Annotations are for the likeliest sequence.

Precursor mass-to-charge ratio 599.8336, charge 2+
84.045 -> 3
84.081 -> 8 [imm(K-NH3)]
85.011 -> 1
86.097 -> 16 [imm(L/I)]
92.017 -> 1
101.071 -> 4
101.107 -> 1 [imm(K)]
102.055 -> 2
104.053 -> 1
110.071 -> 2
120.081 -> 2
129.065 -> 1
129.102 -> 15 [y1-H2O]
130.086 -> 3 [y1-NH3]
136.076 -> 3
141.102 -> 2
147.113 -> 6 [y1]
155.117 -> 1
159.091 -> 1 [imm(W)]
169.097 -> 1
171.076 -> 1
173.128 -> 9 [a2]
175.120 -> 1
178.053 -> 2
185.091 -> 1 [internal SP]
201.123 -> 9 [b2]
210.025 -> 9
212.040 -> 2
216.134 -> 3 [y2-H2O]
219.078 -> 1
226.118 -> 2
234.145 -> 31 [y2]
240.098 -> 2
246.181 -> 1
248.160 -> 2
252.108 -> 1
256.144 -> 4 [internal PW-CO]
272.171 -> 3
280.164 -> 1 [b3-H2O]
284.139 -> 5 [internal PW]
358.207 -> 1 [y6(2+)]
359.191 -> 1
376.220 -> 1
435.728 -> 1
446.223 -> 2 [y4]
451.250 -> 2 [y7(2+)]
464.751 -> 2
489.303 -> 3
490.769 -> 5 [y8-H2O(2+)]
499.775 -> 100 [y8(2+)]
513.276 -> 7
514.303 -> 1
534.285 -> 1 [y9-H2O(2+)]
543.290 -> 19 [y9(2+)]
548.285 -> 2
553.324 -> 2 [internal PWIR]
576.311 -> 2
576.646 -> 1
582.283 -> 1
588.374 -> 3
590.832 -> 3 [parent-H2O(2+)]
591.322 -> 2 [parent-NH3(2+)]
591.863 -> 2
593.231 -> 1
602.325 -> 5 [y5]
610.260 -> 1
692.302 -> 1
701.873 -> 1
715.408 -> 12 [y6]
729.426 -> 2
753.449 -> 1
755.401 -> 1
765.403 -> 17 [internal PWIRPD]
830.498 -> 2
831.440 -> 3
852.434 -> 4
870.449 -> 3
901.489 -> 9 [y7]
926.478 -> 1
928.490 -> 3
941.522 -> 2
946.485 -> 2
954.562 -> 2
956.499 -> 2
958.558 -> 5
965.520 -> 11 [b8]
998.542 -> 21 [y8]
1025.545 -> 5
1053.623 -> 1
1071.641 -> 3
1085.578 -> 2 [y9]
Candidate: LSPWIRPDSK (confidence 99%)
Mods: none | Precursor mass error: +1.7 ppm | Bond coverage: 8 of 9 | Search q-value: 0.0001 | Protein: Protein arginine N-methyltransferase 5 (PRMT5, O14744) | Precursor neutral mass: 1197.653 Da | Order not fixed by the main ion series: P7-D8
Further peaks fit a co-eluting peptide: KIQEILTQVK (2+, m/z 600.37): y2 246.181, y5 588.374, y7 830.498, b8 954.562, y8 958.558, b9 1053.623, y9 1071.641

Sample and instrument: Taxonomy: Homo sapiens. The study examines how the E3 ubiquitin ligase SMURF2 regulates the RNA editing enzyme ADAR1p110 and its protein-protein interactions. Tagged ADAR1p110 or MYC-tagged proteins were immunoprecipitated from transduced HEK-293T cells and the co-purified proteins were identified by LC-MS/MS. The sample: strain: HEK-293T; material: cells. The protein sample was treated with trypsin for digestion. Mass spectrometer: Q Exactive. Fragmentation method: HCD.